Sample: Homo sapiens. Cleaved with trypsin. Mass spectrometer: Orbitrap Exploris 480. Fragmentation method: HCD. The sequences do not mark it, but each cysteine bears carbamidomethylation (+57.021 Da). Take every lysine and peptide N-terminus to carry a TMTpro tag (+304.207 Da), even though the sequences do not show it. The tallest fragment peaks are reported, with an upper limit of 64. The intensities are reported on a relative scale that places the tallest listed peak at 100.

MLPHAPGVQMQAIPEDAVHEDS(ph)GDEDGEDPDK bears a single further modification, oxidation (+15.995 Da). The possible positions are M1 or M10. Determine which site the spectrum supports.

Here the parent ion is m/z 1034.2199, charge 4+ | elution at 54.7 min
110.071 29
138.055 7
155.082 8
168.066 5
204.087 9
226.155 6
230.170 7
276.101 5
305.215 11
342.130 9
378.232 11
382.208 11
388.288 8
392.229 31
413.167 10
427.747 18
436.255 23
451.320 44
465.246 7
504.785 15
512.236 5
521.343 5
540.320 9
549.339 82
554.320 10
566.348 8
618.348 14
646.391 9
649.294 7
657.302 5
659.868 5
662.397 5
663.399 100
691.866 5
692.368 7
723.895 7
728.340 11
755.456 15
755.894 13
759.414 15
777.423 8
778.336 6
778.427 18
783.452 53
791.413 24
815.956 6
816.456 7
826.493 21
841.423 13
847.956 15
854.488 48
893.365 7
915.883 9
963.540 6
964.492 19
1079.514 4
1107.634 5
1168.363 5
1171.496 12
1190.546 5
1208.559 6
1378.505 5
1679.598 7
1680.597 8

b(2) at 549.339, b(4) at 783.452 and b(5) at 854.488 will fit M10 but will not fit M1. The position is M10, as in MLPHAPGVQM(ox)QAIPEDAVHEDS(ph)GDEDGEDPDK.

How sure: 99%
Peaks accounted for: imm. H = 110.07 | int(PG) = 155.08 | int(QM(ox)) = 276.10 | tag ion = 305.22 | int(PED) = 342.13 | int(PGVQ) = 382.21 | b(4)^2+ = 392.23 | int(PEDA) = 413.17 | b(5)^2+ = 427.75 | b(1) = 436.26 | y(1) = 451.32 | b(7)^2+ = 504.79 | int(PEDAV) = 512.24 | a(2) = 521.34 | b(2) = 549.34 | b(8)^2+ = 554.32 | y(2) = 566.35 | b(9)^2+ = 618.35 | b(3) = 646.39 | int(PEDAVH) = 649.29 | int(PGVQM(ox)Q) = 657.30 | y(3) = 663.40 | b(10)^2+ = 691.87 | b(10)^2+ isotope = 692.37 | a(4) = 755.46 | b(11)^2+ = 755.89 | y(4) = 778.43 | b(4) = 783.45 | b(12)^2+ = 791.41 | a(5) = 826.49 | b(13)^2+ = 847.96 | b(5) = 854.49 | y(14)-H3PO4^2+ = 915.88 | y(6) = 964.49 | y(7) = 1079.51 | b(8) = 1107.63 | y(19)-H3PO4^2+ = 1171.50 | y(8)-H2O = 1190.55 | y(8) = 1208.56